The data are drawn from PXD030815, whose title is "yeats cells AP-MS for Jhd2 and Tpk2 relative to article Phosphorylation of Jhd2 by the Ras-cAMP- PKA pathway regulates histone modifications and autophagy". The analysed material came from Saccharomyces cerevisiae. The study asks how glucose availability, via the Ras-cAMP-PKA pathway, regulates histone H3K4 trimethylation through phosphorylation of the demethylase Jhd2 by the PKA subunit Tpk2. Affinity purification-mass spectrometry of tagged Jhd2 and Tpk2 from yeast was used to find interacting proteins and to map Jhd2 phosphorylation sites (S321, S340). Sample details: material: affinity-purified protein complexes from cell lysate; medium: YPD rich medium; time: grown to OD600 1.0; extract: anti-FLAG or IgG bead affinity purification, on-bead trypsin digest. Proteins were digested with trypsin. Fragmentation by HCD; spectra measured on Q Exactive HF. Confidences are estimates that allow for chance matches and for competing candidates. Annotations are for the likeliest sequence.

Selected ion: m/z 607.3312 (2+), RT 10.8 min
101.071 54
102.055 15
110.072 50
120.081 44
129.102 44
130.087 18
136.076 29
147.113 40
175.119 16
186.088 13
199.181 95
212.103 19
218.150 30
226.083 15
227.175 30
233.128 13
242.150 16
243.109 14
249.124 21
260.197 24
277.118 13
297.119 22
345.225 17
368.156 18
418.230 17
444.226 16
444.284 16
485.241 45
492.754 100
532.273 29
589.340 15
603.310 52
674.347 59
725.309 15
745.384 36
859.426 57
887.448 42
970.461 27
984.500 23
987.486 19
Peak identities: 147.113 = y1 +K, 218.150 = y2 +A, 418.230 = y4 +AE, 532.273 = y5 +N, 603.310 = y6 +A, 674.347 = y7 +A, 745.384 = y8 +A, 859.426 = y9 +N, 987.486 = y10 +Q, 227.175 = b2 +LL, 129.102 = y1-H2O, 130.087 = y1-NH3, 970.461 = y10-NH3, 485.241 = y10-H2O^2, 199.181 = a2, 186.088 = internal-NA, 242.150 = internal-LQ, 243.109 = internal-QN, 101.071 = Q immonium, 102.055 = E immonium
Match: LLQNAAANAEAK (0.99)
Modifications: none
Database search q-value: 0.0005
Cleavage: one end was not made by the enzyme
Order not fixed by the main ion series: A9-E10